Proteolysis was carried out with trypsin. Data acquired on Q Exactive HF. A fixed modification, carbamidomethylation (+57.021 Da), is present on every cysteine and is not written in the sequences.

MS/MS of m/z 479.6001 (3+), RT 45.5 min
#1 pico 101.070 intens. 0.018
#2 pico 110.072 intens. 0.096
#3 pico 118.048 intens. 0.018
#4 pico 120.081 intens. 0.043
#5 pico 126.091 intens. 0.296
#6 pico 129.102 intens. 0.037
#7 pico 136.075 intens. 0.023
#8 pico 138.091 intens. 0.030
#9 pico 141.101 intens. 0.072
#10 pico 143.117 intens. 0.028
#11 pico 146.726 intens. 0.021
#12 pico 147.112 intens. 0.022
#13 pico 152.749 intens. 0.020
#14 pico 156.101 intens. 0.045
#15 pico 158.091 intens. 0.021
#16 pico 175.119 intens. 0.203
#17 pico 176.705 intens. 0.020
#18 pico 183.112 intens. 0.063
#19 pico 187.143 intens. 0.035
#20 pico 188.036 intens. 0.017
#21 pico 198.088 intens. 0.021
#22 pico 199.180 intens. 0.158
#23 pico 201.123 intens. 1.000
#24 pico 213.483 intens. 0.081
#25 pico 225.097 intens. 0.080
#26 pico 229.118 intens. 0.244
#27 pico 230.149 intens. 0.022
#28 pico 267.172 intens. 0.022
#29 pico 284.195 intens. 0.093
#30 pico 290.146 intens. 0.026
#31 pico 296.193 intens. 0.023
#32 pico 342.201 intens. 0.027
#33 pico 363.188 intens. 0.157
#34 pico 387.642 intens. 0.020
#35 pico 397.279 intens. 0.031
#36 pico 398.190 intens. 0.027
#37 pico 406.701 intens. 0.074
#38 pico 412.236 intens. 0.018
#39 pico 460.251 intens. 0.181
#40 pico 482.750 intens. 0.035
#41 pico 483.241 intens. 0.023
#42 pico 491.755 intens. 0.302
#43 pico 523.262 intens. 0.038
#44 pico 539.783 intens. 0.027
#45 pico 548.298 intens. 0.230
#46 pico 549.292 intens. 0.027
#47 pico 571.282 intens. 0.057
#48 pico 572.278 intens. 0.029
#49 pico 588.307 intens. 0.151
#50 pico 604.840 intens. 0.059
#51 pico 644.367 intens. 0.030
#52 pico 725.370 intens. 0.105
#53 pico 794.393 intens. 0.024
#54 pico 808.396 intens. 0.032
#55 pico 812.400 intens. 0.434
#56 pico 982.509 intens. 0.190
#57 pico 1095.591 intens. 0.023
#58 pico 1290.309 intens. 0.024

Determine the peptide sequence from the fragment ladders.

The precursor at m/z 479.6001 with charge 3+ has a neutral mass of 1435.778 Da.

y series, read from the C-terminus, starting from water plus a proton (19.018):
y1 175.119: +156.101 = R
y2 290.146: +115.027 = D
y4 460.251: +170.105 = a gap that may be A + V, or G + L/I (this step gives no order)
y5 588.307: +128.056 = Q
y6 725.370: +137.063 = H
y7 812.400: +87.030 = S
y 982.509: +170.109 = a gap that may be A + V, or G + L/I (this step gives no order)
y 1095.591: +113.082 = L/I
Gap from the last y ion to MH+: 341.19 = a gap, left open

With a proton (1.007) as the starting point, the b ladder from the N-terminus reads:
b2 229.118: +228.111 = a gap that may be D + L/I, or E + V, or M + P (this step gives no order)
b3 342.201: +113.083 = L/I

Sequence with mass gaps: [228.111 Da]LL[170.109 Da]SHQ[170.105 Da]DR. L is written for L/I.

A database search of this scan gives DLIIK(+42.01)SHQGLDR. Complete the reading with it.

228.111: DL, 228.111 by calculation
170.109: K(+42.01), 170.106 by calculation
170.105: GL, 170.106 by calculation
The peptide's calculated mass is 1435.778 Da.

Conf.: 0.99
Marked peaks: 101.070 immonium Q, 110.072 immonium H, 126.091 immonium K(ac)-NH3, 143.117 immonium K(ac), 158.091 y1-NH3, 175.119 y1, 201.123 a2, 225.097 internal SH, 229.118 b2, 284.195 internal IK(+42.01), 290.146 y2, 342.201 b3, 363.188 y6^2+, 397.279 internal IIK(+42.01), 398.190 y7-NH3^2+, 406.701 y7^2+, 460.251 y4, 482.750 y8-H2O^2+, 483.241 y8-NH3^2+, 491.755 y8^2+, 523.262 internal K(+42.01)SHQ, 539.783 y9-NH3^2+, 548.298 y9^2+, 571.282 y5-NH3, 588.307 y5, 604.840 y10^2+, 725.370 y6, 794.393 y7-H2O, 812.400 y7, 982.509 y8, 1095.591 y9